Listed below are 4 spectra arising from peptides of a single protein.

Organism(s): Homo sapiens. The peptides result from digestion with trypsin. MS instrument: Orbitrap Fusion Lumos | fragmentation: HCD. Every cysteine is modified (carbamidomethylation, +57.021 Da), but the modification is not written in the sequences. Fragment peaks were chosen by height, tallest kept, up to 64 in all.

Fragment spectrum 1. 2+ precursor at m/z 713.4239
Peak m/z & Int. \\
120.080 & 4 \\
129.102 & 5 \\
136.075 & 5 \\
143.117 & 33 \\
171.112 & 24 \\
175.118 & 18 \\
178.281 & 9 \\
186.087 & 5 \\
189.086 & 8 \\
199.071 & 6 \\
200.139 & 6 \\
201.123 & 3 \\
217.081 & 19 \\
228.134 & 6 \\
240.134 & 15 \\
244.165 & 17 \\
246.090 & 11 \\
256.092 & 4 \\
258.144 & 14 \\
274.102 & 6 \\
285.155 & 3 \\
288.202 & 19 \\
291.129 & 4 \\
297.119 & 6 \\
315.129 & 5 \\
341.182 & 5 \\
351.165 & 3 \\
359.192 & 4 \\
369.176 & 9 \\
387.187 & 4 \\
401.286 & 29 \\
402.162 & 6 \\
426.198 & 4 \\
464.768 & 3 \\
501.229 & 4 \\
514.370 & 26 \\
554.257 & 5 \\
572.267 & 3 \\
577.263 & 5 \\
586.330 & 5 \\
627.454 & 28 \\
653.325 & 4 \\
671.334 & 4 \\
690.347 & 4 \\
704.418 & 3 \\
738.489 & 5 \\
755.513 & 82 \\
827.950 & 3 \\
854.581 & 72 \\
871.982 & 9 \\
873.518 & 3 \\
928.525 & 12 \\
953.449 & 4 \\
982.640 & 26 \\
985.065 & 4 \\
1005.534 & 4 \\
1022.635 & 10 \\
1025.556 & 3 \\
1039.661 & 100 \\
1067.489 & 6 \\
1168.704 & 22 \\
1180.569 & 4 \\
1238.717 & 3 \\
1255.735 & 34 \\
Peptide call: GLSEGQVQLLLLR (very high, 99%)
Assigned peaks: 1039.661: y9, 755.513: y6, 854.581: y7, 1255.735: y11, 143.117: a2, 401.286: y3, 627.454: y5, 514.370: y4, 982.640: y8, 171.112: b2, 1168.704: y10, 217.081: int(SE), 288.202: y2, 175.118: y1, 240.134: b3-H2O, 258.144: b3, 1022.635: y9-NH3, 369.176: b4-H2O, 189.086: int(SE-CO), 228.134: int(QV), 199.071: int(SE-H2O), 200.139: int(QV-CO), 297.119: int(EGQ-H2O), 274.102: int(SEG), 402.162: int(SEGQ), 554.257: b6-H2O, 186.087: int(GQ), 738.489: y6-NH3, 315.129: int(EGQ), 426.198: b5-H2O, 671.334: b7, 359.192: a4, 256.092: int(SEG-H2O), 653.325: b7-H2O, 387.187: b4, 572.267: b6, 1025.556: b10, 704.418: parent-H2O++, 201.123: int(LS), 1238.717: y11-NH3, 285.155: int(GQV)

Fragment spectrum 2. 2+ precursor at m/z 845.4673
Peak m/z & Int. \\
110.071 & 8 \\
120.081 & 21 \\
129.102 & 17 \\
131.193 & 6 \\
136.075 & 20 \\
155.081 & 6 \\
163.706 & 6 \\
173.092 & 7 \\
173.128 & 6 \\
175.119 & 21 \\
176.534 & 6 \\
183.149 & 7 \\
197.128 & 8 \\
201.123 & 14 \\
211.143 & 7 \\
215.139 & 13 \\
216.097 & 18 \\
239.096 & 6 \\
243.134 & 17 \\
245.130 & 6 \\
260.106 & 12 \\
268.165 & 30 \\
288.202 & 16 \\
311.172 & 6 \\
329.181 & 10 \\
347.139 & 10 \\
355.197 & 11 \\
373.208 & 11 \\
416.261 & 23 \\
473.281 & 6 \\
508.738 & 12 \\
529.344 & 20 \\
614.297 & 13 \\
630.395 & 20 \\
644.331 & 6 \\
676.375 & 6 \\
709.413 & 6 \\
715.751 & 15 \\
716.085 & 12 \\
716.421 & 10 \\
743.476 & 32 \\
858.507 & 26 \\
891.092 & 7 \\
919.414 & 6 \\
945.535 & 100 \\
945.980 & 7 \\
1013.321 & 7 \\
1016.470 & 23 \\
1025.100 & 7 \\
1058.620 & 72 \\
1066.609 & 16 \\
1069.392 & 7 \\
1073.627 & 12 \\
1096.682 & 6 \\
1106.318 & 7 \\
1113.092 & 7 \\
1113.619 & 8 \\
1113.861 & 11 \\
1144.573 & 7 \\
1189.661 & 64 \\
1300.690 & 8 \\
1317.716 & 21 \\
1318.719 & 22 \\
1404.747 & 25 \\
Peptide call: ATLSQMLSDLTLQLR (very high, 99%)
Assigned peaks: 945.535: y8, 1058.620: y9, 1189.661: y10, 743.476: y6, 268.165: b3-H2O, 858.507: y7, 1404.747: y12, 416.261: y3, 1318.719: y11 iso1, 1317.716: y11, 175.119: y1, 630.395: y5, 529.344: y4, 216.097: int(SQ), 288.202: y2, 201.123: int(LS), 215.139: int(TL), 614.297: b6-H2O, 260.106: int(QM), 355.197: b4-H2O, 373.208: b4, 347.139: int(SQM), 329.181: int(LSQ), 197.128: int(TL-H2O), 1300.690: y11-NH3, 173.092: b2, 173.128: int(LS-CO), 155.081: b2-H2O, 311.172: int(LSQ-H2O), 245.130: int(ML)

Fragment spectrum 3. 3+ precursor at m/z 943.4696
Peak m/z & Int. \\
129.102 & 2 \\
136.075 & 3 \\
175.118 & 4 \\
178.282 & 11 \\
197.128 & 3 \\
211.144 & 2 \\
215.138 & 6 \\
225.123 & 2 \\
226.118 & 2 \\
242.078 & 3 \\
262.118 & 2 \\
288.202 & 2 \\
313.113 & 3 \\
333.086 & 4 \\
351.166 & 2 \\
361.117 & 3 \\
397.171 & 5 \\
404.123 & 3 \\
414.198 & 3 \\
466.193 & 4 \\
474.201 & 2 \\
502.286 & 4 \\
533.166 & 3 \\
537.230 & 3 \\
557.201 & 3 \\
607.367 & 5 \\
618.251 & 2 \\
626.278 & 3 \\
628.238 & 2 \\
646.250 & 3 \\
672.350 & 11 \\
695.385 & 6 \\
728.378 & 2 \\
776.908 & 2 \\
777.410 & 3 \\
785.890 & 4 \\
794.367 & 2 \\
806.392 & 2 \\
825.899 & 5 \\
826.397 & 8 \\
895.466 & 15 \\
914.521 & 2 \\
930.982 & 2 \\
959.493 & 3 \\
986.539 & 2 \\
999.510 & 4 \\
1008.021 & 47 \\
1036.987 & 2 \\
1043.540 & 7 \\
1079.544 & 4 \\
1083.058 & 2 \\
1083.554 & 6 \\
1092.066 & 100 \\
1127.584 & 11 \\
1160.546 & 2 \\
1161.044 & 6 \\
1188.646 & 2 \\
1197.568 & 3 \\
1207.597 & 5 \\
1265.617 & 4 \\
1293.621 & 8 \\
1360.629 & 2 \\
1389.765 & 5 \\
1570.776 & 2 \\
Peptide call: EIGDCAPAPGAPSTDLCLPALDYLRR (high, 90%)
Assigned peaks: 1092.066: y20++, 1008.021: y18++, 895.466: y15++, 1127.584: y21++, 1293.621: y24++, 1043.540: y19++, 215.138: a2, 1083.554: y20-NH3++, 695.385: y11++, 1389.765: y11, 1207.597: y22++, 607.367: y4, 397.171: b4-H2O, 999.510: y18-NH3++, 175.118: y1, 333.086: int(GDC), 502.286: y8++, 959.493: y17++, 646.250: b6, 557.201: b5-H2O, 136.075: imm. Y, 404.123: int(GDCA), 930.982: y16++, 225.123: b2-H2O, 1083.058: y20-H2O++, 226.118: int(APG), 211.144: int(LP), 986.539: y8-NH3, 618.251: a6, 628.238: b6-H2O

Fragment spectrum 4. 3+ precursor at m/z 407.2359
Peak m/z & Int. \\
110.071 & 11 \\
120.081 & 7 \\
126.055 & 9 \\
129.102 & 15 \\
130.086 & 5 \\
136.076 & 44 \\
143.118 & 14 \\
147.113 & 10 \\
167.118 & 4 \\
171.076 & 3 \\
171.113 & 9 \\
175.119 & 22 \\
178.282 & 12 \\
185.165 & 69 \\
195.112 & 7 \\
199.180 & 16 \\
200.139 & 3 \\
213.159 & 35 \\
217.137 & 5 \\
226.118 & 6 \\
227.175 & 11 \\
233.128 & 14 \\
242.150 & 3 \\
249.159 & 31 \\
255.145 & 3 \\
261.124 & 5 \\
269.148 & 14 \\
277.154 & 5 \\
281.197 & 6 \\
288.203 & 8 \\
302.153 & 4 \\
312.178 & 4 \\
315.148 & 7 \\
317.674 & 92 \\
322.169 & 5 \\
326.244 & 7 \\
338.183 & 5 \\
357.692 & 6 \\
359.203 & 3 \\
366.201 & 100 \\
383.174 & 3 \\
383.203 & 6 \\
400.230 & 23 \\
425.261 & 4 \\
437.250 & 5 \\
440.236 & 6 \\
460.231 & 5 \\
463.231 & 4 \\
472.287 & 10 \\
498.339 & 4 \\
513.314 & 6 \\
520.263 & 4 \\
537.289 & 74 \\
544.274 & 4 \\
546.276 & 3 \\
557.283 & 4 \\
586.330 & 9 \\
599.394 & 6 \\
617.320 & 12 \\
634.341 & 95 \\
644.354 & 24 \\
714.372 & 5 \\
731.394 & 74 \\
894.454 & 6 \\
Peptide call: VLLYPPPQHR (very high, 99%)
Assigned peaks: 366.201: y6++, 634.341: y5, 317.674: y5++, 731.394: y6, 537.289: y4, 185.165: a2, 136.076: imm. Y, 213.159: b2, 249.159: int(LY-CO), 175.119: y1, 199.180: int(LL-CO), 269.148: y4++, 233.128: int(YP-CO), 617.320: y5-NH3, 227.175: int(LL), 110.071: imm. H, 326.244: b3, 195.112: int(PP), 440.236: y3, 894.454: y7, 226.118: int(PQ), 277.154: int(LY), 714.372: y6-NH3, 261.124: int(YP), 460.231: int(PPQH), 312.178: y2, 557.283: int(PPPQH), 167.118: int(PP-CO), 520.263: y4-NH3

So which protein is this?
Brefeldin A-inhibited guanine nucleotide-exchange protein 3 (ARFGEF3, Q5TH69).